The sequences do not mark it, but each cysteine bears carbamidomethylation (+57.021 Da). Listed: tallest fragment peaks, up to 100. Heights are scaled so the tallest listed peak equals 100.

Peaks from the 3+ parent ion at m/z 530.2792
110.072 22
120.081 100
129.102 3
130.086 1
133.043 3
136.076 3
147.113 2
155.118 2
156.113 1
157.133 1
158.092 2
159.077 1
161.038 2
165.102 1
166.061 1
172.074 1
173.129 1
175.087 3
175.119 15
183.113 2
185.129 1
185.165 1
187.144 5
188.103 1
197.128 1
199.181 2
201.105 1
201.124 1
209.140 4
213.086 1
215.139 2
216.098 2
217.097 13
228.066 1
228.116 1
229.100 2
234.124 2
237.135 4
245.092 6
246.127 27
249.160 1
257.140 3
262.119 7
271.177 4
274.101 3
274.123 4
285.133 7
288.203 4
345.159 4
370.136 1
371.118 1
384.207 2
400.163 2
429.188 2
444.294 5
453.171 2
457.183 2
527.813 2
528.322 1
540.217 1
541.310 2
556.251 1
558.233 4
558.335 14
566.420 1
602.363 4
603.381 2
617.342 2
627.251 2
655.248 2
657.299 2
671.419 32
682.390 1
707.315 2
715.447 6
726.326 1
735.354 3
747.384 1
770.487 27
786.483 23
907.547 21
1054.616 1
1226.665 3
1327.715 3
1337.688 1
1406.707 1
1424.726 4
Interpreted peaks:
175.12: y1
288.20: y2
444.29: y4
558.34: y5
671.42: y6
770.49: y7
907.55: y8
1054.62: y9
527.81: y9(2+)
1226.67: y11
1327.72: y12
262.12: b2
158.09: y1-17
271.18: y2-17
541.31: y5-17
1424.73: y13-17
245.09: b2-17
345.16: b3-18
234.12: a2
159.08: int(TG)
188.10: int(NT-28)
209.14: int(HV-28)
216.10: int(NT)
237.14: int(HV)
257.14: int(FH-28)
274.10: int(TGD)
285.13: int(FH)
400.16: int(DFH)
457.18: int(GDFH)
110.07: imm(H)
120.08: imm(F)
Interpretation: FNTGDFHVINGVLR - 0.99
Mods: none | Chemical formula: C72H109N21O20 | Precursor error: -0.0 ppm | Intensity explained: 66% | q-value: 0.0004 | Order not fixed by the main ion series: F1-N2, G4-D5, G11-V12

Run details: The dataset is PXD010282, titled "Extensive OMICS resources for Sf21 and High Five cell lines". The study's record names Spodoptera frugiperda and Trichoplusia ni. Sample details: strain: Sf21; material: cells; extract: tryptic peptides, high pH reversed-phase prefractionated; method: MaxQuant Andromeda peak list, HCD FTMS. Protein cleavage by trypsin. Peaks come from MaxQuant's processed lists, in which most multiply charged fragments are given as 1+.